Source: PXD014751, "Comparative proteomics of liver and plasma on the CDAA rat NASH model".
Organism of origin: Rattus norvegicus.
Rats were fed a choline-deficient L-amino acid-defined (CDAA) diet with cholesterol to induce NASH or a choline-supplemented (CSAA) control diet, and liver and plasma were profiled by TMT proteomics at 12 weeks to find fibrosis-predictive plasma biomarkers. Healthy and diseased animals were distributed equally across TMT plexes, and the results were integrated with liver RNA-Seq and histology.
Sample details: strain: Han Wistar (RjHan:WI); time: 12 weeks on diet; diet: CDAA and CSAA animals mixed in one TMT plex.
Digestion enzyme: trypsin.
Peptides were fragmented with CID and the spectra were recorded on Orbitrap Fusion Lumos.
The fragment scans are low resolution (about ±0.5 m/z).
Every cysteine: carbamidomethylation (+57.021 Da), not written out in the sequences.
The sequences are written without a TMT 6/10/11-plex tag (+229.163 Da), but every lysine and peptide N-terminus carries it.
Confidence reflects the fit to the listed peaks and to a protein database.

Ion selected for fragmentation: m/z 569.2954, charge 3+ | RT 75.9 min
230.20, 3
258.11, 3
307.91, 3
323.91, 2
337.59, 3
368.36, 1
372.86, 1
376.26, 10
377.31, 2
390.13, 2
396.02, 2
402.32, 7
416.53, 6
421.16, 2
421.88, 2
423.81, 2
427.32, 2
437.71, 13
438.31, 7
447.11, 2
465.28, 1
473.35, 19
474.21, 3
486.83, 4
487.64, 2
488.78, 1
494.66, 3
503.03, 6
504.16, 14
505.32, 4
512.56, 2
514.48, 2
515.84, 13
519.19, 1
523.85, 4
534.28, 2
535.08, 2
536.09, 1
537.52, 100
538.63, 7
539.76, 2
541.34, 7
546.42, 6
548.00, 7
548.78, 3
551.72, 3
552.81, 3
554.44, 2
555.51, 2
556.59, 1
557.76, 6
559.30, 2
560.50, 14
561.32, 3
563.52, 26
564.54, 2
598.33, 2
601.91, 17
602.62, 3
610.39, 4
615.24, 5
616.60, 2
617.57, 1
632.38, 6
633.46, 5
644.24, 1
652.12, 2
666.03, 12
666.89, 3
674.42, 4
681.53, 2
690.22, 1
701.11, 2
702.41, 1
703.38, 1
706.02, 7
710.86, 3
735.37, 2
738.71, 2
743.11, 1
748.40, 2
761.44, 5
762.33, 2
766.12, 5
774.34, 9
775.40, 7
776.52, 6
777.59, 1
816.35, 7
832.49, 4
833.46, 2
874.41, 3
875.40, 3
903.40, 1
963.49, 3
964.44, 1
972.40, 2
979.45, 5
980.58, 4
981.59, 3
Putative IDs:
  CFHEAAEQQK | 99%
Modifications: only the fixed ones
Elemental formula: C68[13C]8H118N18[15N]2O22S
Monoisotopic mass: 1704.8659 Da
Precursor error: -0.9 ppm
Explained intensity: 47%
Bond coverage: 7 of 9
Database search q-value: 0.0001
Protein: Protein Niban 1 (Niban1, Q9ESN0)
Location: 176-185
Termini: one end was not made by the enzyme
Order not fixed by the main ion series: F2-H3, E4-A5
Matched peaks: 376.26 is y1; 377.31 is y1 M+1; 390.13 is b1; 437.71 is b5²⁺; 473.35 is b6²⁺; 504.16 is y2; 505.32 is y2 M+1; 537.52 is b7²⁺ or b2; 563.52 is p-H2O³⁺; 601.91 is b8²⁺; 632.38 is y3; 666.03 is b9²⁺; 674.42 is b3; 761.44 is y4; 762.33 is y4 M+1; 832.49 is y5; 833.46 is y5 M+1; 874.41 is b5